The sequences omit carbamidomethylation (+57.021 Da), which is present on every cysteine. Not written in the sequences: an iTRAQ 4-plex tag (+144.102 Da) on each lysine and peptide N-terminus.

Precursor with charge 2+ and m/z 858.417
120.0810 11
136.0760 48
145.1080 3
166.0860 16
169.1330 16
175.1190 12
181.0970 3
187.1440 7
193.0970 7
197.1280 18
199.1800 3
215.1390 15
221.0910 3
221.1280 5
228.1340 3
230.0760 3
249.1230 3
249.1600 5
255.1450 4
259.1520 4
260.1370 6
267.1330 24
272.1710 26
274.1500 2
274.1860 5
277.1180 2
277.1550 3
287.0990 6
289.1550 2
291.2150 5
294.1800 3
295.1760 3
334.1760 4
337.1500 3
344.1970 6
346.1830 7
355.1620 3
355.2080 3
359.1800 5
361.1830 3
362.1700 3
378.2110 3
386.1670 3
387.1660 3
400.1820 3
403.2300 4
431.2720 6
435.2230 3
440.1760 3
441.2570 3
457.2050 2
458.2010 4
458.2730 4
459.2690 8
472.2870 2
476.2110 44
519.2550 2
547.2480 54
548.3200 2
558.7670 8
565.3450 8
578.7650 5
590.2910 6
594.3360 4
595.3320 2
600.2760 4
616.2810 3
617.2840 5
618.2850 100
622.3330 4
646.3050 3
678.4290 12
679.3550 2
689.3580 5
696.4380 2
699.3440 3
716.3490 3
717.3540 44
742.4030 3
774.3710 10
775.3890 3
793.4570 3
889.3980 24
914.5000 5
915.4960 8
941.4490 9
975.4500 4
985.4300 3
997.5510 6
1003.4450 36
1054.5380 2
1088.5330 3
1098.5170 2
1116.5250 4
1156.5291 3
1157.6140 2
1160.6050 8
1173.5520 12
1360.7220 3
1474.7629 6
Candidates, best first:
- DTDAAVGDNIGYITF - 99%
PTMs: only the fixed ones
Chemical formula: C73[13C]3H114N17[15N]O27
Source protein: Actin-related protein 2/3 complex subunit 2 (Arpc2, Q9CVB6)
Protein positions: 211-225
Peptide ends: one end was not made by the enzyme
Order not shown by the fragments: Y12-I13
Peak annotations: 120.08 -> imm F; 136.08 -> imm Y; 145.11 -> whole tag; 166.09 -> y1; 187.14 -> internal IT-CO; 193.10 -> internal GY-CO; 197.13 -> internal IT-H2O; 215.14 -> internal IT; 221.09 -> internal GY; 228.13 -> internal NI; 230.08 -> internal DN; 249.12 -> y2-H2O; 249.16 -> internal YI-CO; 260.14 -> b1; 267.13 -> y2; 277.16 -> internal YI; 287.10 -> internal GDN; 334.18 -> internal IGY; 361.18 -> b2; 386.17 -> internal VGDN; 400.18 -> internal GDNI; 435.22 -> internal GYIT; 458.20 -> b3-H2O; 476.21 -> b3; 519.26 -> a4; 547.25 -> b4; 590.29 -> a5; 600.28 -> b5-H2O; 618.29 -> b5; 689.36 -> a6; 699.34 -> b6-H2O; 717.35 -> b6; 774.37 -> b7; 889.40 -> b8; 975.45 -> a9; 985.43 -> b9-H2O; 1003.45 -> b9; 1088.53 -> a10; 1098.52 -> b10-H2O; 1116.53 -> b10; 1156.53 -> b11-NH3; 1173.55 -> b11

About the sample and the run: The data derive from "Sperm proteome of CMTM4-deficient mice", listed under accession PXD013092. This one is from Mus musculus. The sample: material: sperm; itraq mix: Cmtm4 knockout and wild type. Cleavage enzyme: trypsin. Source instrument: Q Exactive.